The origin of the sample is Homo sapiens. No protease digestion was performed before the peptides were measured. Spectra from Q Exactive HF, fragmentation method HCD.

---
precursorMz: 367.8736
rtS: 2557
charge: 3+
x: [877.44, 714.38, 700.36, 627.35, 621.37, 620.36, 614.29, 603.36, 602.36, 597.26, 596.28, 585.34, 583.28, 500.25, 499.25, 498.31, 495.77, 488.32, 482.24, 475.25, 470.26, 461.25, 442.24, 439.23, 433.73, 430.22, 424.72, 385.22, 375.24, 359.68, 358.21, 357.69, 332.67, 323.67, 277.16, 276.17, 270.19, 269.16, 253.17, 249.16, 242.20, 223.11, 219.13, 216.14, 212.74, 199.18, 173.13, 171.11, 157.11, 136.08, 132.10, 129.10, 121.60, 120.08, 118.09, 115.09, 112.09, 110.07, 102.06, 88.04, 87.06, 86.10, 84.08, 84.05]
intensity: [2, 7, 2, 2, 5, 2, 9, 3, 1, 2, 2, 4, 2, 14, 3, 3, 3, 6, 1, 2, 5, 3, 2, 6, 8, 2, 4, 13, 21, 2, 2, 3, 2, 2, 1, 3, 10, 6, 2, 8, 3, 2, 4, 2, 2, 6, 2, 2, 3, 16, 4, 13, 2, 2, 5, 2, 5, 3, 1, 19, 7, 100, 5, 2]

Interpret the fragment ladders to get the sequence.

The precursor appears at m/z 367.8736 with charge 3+; its neutral mass is 1100.599 Da.

y series, reading in from the C-terminus, initial value water plus a proton (19.018):
y1 118.09: +99.07 = V
y2 219.13: +101.04 = T
y3 375.24: +156.11 = R
y4 488.32: +113.08 = L/I
y5 602.36: +114.04 = N
Remainder from the last y ion to MH+: 499.25 = an open gap

Stepping through the b ions from the N-terminus, beginning from a proton (1.007):
b2 270.19: +269.18 = a gap that may be L/I + R (this step gives no order)
b3 385.22: +115.03 = D
b4 500.25: +115.03 = D
b5 614.29: +114.04 = N

Result: [269.18 Da]DDNLRTV, incomplete where a mass is shown. L is written for L/I.

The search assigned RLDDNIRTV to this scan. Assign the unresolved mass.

The gap of 269.18 is RL, calculated 269.185.
Calculated mass 1100.594 Da; observed 1100.599 Da.

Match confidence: 99%
Interpreted peaks:
86.10 → L/I immonium
375.24 → y(3)
88.04 → D immonium
500.25 → b(4)
385.22 → b(3)
270.19 → b(2)
614.29 → b(5)
433.73 → b(7)-NH3 2+
87.06 → N immonium
488.32 → y(4)
118.09 → y(1)
112.09 → R-NH3 immonium
219.13 → y(2)
585.34 → y(5)-NH3
242.20 → a(2)
253.17 → b(2)-NH3
597.26 → b(5)-NH3
596.28 → b(5)-H2O
442.24 → b(7) 2+
700.36 → y(6)-NH3
358.21 → y(3)-NH3
602.36 → y(5)
482.24 → b(4)-H2O
Probable second peptide in the scan: ILYSKTEHL, charge 3, m/z 368.54; its peaks: y(1) 132.10, y(2) 269.16, y(4) 499.25, y(5) 627.35, y(6) 714.38, y(7) 877.44